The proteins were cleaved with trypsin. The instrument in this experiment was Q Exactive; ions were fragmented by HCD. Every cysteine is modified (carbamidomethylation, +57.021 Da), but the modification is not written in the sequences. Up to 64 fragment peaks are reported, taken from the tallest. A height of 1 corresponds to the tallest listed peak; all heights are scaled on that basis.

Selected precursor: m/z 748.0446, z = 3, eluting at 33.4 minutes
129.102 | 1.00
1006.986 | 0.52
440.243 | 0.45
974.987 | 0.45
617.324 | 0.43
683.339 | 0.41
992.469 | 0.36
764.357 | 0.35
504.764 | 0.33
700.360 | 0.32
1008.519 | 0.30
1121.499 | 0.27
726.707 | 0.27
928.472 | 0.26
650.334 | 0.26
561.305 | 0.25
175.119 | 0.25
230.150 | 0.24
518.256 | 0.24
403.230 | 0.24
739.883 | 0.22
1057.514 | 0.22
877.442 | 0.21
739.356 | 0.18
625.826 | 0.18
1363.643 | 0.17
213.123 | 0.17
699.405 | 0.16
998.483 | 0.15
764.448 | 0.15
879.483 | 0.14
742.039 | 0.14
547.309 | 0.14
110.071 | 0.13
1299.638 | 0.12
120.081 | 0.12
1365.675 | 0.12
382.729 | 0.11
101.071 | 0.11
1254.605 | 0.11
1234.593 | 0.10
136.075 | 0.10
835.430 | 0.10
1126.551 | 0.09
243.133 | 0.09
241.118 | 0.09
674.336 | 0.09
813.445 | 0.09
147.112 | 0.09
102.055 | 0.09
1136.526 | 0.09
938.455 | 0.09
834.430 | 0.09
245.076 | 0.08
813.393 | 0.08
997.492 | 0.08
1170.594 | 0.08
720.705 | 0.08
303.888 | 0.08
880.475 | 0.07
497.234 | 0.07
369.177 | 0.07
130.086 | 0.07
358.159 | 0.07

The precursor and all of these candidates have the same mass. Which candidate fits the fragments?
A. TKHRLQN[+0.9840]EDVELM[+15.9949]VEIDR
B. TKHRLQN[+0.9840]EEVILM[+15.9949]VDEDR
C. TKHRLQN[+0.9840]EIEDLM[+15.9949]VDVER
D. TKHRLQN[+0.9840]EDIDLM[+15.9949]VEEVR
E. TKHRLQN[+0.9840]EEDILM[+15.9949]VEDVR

Answer C: TKHRLQN[+0.9840]EIEDLM[+15.9949]VDVER. Matches (b and y ions) = 13 for A, 12 for B, 24 for C, 13 for D and 20 for E.

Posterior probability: 98%
Identified fragments:
175.119,y1
403.230,y3
518.256,y4
617.324,y5
764.357,y6
877.442,y7
992.469,y8
1234.593,y10
1363.643,y11
938.455,y15++
1006.986,y16++
230.150,b2
764.448,b6
382.729,b6++
879.483,b7
440.243,b7++
1008.519,b8
504.764,b8++
561.305,b9++
625.826,b10++
1365.675,b11
683.339,b11++
739.883,b12++
813.393,b13++
700.360,y6-CH4SO
813.445,y7-CH4SO
928.472,y8-CH4SO
1057.514,y9-CH4SO
1170.594,y10-CH4SO
1299.638,y11-CH4SO
974.987,y16-CH4SO++
998.483,y16-NH3++
213.123,b2-NH3
674.336,b11-H2O++
726.707,parent-CH4SO+++
742.039,parent-H2O+++
243.133,EI internal
245.076,N[+0.9840]E internal
358.159,N[+0.9840]EI internal
101.071,imm Q
102.055,imm E
110.071,imm H